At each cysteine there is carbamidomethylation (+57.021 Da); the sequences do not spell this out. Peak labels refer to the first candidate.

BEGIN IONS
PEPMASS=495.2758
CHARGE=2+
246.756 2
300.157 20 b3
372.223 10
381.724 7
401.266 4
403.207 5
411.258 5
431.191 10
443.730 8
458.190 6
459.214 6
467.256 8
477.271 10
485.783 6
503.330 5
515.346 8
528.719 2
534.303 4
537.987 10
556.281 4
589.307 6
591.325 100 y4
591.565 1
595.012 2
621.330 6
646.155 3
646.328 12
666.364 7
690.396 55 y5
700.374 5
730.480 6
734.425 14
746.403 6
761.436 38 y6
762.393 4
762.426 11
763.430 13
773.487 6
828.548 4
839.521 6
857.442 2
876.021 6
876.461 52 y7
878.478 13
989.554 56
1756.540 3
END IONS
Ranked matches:
1) LDAVMK(hib)AR | strong
Matched intensity: 46%
Protein: Vigilin (Hdlbp, Q8VDJ3)
Location: 133-140

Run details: Taxonomy: Mus musculus. Cleavage enzyme: trypsin. Run on timsTOF Pro. Peaks come from MaxQuant's processed lists, in which most multiply charged fragments are given as 1+.